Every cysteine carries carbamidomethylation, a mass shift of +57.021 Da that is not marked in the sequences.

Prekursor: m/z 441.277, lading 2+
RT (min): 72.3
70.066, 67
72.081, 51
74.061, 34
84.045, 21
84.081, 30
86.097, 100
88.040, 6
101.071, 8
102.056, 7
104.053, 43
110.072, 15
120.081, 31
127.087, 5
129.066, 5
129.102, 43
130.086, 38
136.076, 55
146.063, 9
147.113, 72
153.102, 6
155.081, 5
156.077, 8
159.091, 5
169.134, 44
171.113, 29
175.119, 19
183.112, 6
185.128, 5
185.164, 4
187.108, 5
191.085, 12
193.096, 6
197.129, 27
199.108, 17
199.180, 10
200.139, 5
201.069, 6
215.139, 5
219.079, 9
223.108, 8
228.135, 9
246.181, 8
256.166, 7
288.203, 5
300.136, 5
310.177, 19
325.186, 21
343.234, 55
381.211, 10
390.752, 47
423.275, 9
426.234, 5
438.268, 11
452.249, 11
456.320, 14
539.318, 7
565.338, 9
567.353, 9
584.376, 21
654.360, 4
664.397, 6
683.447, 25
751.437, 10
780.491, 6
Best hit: TPVQLPVK
Reliability: 99%
Lower-ranked matches: n/a
Intensity explained: 68% | Backbone bonds with an ion: 7 of 7 | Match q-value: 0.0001 | Measured neutral mass: 880.539 Da | Order not shown by the fragments: none
Annotated peaks:
70.066, 67 = immonium P
72.081, 51 = immonium V
74.061, 34 = a1
84.045, 21 = immonium Q-NH3
84.081, 30 = immonium K-NH3
86.097, 100 = immonium L/I
88.040, 6 = unknown
101.071, 8 = immonium Q
102.056, 7 = unknown
104.053, 43 = unknown
110.072, 15 = unknown
120.081, 31 = unknown
127.087, 5 = unknown
129.066, 5 = unknown
129.102, 43 = y1-H2O
130.086, 38 = y1-NH3
136.076, 55 = unknown
146.063, 9 = unknown
147.113, 72 = y1
153.102, 6 = unknown
155.081, 5 = unknown
156.077, 8 = unknown
159.091, 5 = unknown
169.134, 44 = internal-PV-CO
171.113, 29 = a2
175.119, 19 = unknown
183.112, 6 = unknown
185.128, 5 = unknown
185.164, 4 = unknown
187.108, 5 = unknown
191.085, 12 = unknown
193.096, 6 = unknown
197.129, 27 = internal-PV
199.108, 17 = b2
199.180, 10 = unknown
200.139, 5 = internal-VQ-CO
201.069, 6 = unknown
215.139, 5 = unknown
219.079, 9 = unknown
223.108, 8 = unknown
228.135, 9 = internal-VQ
246.181, 8 = y2
256.166, 7 = unknown
288.203, 5 = unknown
300.136, 5 = unknown
310.177, 19 = unknown
325.186, 21 = internal-PVQ
343.234, 55 = y3
381.211, 10 = unknown
390.752, 47 = y7 2+
423.275, 9 = unknown
426.234, 5 = b4
438.268, 11 = internal-PVQL
452.249, 11 = unknown
456.320, 14 = y4
539.318, 7 = b5
565.338, 9 = unknown
567.353, 9 = y5-NH3
584.376, 21 = y5
654.360, 4 = unknown
664.397, 6 = unknown
683.447, 25 = y6
751.437, 10 = unknown
780.491, 6 = y7
Probably co-isolated: MSVLAAYK, 2+, precursor 441.74. Ions: b2 219.08, y2 310.18, y3 381.21, y4 452.25, y5 565.34, y7 751.44

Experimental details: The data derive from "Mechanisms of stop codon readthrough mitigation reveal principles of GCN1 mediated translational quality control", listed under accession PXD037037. Organisms in this study: Caenorhabditis elegans and Homo sapiens. Protease used: trypsin. Spectra were recorded on Q Exactive HF using HCD fragmentation.